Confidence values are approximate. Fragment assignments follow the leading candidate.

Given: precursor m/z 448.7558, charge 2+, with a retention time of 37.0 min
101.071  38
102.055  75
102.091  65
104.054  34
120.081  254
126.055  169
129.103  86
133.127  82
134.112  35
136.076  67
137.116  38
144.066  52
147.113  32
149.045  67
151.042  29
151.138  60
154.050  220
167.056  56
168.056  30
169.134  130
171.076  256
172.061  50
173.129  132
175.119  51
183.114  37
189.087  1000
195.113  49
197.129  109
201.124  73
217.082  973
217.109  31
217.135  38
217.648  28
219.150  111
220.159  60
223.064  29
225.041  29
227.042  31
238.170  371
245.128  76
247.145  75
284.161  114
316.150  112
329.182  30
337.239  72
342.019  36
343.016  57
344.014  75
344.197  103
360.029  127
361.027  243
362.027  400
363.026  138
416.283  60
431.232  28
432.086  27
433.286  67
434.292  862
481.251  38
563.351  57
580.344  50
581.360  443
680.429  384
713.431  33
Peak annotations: y1 at 151.138 | y2 at 238.170 | y3 at 337.239 | y4 at 434.292 | y4^2 at 217.648 | y5 at 581.360 | y6 at 680.429 | b2 at 217.082 | b3 at 316.150 | y1-H2O at 133.127 | y1-NH3 at 134.112 | y2-H2O at 220.159 | y4-H2O at 416.283 | y5-H2O at 563.351 | a2 at 189.087 | PV-CO internal at 169.134 | PV internal at 197.129 | FP-CO internal at 217.135 | VF-CO internal at 219.150 | FP internal at 245.128 | VF internal at 247.145 | PVS internal at 284.161 | VFP internal at 344.197 | FPVS internal at 431.232 | imm(E) at 102.055 | imm(F) at 120.081
Ranked matches:
#1 SEVFPVSK(+4) [99%]
Chemical formula: C41H61[2H]4N9O13
Calculated monoisotopic mass: 895.4953 Da
Error: +2.0 ppm
Intensity explained: 65%
Bonds covered: 6 of 7
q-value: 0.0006
From protein: Telomere-associated protein RIF1 (RIF1, Q5UIP0)
Position in protein: 540-547
Order taken from the database: S1-E2

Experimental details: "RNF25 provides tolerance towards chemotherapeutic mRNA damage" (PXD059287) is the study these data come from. The sample is from Homo sapiens. The study asks how cells tolerate RNA damage caused by the chemotherapeutic nucleoside analogue azacytidine, and identifies RNF25 as a resistance factor and GCN1/GCN2 as mediators of the integrated stress response. Triple-SILAC-labelled HAP1 cells of different genotypes (control AAVS, RNF25, GCN1 or GCN2 knockout) were treated with cytidine or azacytidine for 4 hours. Labels were pooled, and ubiquitylome (diGly) and phosphoproteome enrichments were analysed. SILAC HAP1 lysates (RIPA, 500 mM NaCl, sonication) pooled 1:1:1, acetone precipitated, trypsin digested; diGly antibody or TiO2 enrichment, SCX fractionation, StageTips; nanoLC C18 55 cm, DDA top15 HCD on Orbitrap. Sample details: strain: HAP1; material: cells; dose: 5 µM; time: 4 hours; extract: diGly (ubiquitin remnant) peptide enrichment. Peptides were generated by digestion with trypsin. Tandem mass spectra were obtained on Q Exactive Plus by means of HCD fragmentation.